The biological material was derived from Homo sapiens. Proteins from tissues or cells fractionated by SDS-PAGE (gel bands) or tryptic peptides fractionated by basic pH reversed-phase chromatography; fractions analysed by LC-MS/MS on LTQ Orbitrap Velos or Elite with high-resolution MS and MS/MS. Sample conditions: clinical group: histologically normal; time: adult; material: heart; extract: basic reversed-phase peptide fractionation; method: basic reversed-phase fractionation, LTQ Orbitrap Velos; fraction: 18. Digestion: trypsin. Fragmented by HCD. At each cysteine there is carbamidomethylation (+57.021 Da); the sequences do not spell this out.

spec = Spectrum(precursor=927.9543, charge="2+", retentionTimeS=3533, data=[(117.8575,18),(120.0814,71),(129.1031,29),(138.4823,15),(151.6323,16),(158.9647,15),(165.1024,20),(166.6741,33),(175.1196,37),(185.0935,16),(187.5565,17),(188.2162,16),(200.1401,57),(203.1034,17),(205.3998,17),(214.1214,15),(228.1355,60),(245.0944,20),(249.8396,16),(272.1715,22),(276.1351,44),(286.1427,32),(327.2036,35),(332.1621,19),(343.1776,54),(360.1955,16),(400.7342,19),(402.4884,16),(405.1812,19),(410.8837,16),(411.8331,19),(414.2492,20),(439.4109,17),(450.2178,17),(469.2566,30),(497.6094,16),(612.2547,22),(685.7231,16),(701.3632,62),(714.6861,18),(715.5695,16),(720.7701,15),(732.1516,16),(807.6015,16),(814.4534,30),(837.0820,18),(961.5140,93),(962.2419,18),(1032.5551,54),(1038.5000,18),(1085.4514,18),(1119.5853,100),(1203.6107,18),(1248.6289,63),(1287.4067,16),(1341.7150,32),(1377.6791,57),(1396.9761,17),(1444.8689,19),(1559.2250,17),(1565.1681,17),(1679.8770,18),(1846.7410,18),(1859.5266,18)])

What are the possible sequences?
TTFQEESAFISEAAAPR [99%]

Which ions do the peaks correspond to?
1119.5853 is y11; 961.5140 is y9; 120.0814 is imm F; 1248.6289 is y12; 701.3632 is y7; 1377.6791 is y13; 1032.5551 is y10; 175.1196 is y1; 814.4534 is y8; 272.1715 is y2; 414.2492 is y4; 332.1621 is b3-18; 405.1812 is int FQE; 203.1034 is b2; 185.0935 is b2-18; 214.1214 is int AAA

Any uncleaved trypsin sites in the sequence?
Zero.

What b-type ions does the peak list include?
b2.